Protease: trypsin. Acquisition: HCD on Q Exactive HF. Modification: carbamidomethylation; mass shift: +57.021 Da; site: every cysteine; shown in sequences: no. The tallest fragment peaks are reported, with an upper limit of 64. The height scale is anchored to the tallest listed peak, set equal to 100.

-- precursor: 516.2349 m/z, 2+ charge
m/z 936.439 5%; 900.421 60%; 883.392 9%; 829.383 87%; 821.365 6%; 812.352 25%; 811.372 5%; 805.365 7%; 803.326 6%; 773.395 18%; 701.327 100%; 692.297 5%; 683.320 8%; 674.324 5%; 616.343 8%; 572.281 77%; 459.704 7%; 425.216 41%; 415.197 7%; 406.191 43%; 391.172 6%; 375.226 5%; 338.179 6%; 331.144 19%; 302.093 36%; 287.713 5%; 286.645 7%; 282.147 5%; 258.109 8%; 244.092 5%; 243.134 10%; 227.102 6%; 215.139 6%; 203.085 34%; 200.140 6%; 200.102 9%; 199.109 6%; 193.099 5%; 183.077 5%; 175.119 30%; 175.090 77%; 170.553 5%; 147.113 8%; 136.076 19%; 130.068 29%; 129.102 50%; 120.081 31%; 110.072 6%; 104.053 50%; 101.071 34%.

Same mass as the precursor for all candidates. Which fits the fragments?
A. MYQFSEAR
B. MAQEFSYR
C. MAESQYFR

Result: B, MAQEFSYR. For the b and y ions, the match counts are 2 for A, 11 for B and 5 for C.

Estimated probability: 99%
Identified fragments: [(101.071, "imm(Q)"), (104.053, "imm(M)"), (120.081, "imm(F)"), (136.076, "imm(Y)"), (175.090, "a2"), (175.119, "y1"), (200.102, "int. AQ"), (203.085, "b2"), (258.109, "int. QE"), (286.645, "y4^2"), (331.144, "b3"), (338.179, "y2"), (406.191, "y6-H2O^2"), (415.197, "y6^2"), (425.216, "y3"), (572.281, "y4"), (683.320, "y5-H2O"), (701.327, "y5"), (811.372, "y6-H2O"), (812.352, "y6-NH3"), (829.383, "y6"), (883.392, "y7-NH3"), (900.421, "y7")]